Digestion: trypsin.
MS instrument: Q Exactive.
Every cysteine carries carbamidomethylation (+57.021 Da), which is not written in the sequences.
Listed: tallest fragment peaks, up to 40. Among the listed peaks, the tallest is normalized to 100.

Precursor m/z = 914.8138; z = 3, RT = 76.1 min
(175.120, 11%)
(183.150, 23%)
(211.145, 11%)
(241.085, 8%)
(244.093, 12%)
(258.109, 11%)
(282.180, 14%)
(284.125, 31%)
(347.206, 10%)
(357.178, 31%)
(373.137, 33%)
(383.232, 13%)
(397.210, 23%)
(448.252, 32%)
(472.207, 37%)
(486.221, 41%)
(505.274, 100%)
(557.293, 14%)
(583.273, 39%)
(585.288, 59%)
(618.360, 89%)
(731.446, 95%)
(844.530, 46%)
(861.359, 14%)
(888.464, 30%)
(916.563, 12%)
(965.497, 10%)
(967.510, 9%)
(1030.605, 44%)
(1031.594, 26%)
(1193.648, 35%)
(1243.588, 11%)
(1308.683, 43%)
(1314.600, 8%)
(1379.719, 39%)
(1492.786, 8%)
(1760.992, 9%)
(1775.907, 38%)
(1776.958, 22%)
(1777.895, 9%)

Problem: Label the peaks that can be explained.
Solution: 175.120 is y1 | 183.150 is internal-PI-CO | 211.145 is internal-PI | 244.093 is internal-DQ | 258.109 is internal-QE | 282.180 is internal-PIA | 284.125 is internal-PGE | 347.206 is y3 | 357.178 is b3 | 373.137 is internal-DQE | 383.232 is internal-PIAT | 397.210 is internal-PGEL | 448.252 is y4 | 472.207 is internal-DQEV | 486.221 is b4 | 505.274 is y5 | 557.293 is a5 | 583.273 is internal-PGELAD | 585.288 is b5 | 618.360 is y6 | 731.446 is y7 | 844.530 is y8 | 888.464 is y17++ | 965.497 is y19-H2O++ | 967.510 is b9 | 1193.648 is y11 | 1308.683 is y12 | 1379.719 is y13 | 1775.907 is y17

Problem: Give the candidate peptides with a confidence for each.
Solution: IDQEVPIATPGELADYDAIIIGTATR, very high